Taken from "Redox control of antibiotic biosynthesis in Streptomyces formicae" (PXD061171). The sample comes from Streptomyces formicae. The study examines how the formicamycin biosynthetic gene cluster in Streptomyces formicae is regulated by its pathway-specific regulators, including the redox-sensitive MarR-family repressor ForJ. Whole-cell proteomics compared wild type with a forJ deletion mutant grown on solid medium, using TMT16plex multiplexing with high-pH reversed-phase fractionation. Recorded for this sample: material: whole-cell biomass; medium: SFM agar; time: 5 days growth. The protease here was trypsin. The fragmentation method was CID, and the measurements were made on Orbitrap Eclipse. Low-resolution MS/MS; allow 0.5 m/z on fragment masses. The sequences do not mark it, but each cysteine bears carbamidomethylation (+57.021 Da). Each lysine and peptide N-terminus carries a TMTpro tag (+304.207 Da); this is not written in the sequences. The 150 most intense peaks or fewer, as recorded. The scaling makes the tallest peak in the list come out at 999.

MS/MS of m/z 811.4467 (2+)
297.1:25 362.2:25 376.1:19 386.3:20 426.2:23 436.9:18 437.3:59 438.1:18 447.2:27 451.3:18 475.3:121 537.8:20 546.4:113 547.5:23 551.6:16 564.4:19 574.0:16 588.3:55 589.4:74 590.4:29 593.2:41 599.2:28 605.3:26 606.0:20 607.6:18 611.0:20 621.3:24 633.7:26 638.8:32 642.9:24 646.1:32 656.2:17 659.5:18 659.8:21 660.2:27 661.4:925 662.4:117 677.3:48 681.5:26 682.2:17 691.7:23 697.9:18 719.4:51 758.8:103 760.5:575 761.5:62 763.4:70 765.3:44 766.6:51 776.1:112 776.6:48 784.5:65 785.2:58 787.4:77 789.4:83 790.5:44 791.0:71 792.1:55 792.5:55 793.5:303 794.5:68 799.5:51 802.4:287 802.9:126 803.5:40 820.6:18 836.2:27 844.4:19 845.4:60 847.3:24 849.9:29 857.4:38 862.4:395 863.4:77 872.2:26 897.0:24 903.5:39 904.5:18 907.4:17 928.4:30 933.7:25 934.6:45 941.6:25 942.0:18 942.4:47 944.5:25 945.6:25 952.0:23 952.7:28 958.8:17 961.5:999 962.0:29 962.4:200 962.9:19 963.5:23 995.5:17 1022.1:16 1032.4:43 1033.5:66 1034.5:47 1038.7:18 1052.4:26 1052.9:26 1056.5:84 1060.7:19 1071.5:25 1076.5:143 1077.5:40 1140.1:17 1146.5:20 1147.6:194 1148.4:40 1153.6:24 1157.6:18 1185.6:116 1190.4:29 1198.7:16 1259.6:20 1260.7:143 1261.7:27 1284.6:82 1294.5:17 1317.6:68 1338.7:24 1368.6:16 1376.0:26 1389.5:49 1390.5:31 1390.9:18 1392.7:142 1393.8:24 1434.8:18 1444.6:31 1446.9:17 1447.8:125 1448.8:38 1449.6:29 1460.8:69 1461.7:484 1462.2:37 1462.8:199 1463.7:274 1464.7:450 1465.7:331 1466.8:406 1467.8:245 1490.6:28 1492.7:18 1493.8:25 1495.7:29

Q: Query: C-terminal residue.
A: R, that is, arginine.

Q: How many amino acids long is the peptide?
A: 12 amino acid residues.

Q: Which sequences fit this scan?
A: GLADVPAQEVYR [99%]

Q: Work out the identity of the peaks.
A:
y3+ +VYR 437.3
y6+ +AQE 765.3
y7+ +P 862.4
y8+ +V 961.5
y9+ +D 1076.5
y10+ +A 1147.6
y11+ +L 1260.7
b1+ +G 362.2
b2+ +L 475.3
b3+ +A 546.4
b4+ +D 661.4
b5+ +V 760.5
b6+ +P 857.4
b7+ +A 928.4
b8+ +Q 1056.5
b9+ +E 1185.6
b10+ +V 1284.6
b11+ +Y 1447.8
y5-NH3+ 677.3
y7-NH3+ 845.4
y8-NH3+ 944.5
parent-H2O++ 802.4
b3+ M+1 547.5
b4+ M+1 662.4
b5+ M+1 761.5
y7+ M+1 863.4
y9+ M+1 1077.5
y10+ M+1 1148.4
y11+ M+1 1261.7
b11+ M+1 1448.8

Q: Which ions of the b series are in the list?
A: b1, b2, b3, b4, b5, b6, b7, b8, b9, b10 and b11.

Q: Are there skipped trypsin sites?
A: No.

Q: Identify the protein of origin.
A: site-specific DNA-methyltransferase (adenine-specific) (KY5_6035, A0A291QHY2), residues 298 to 309.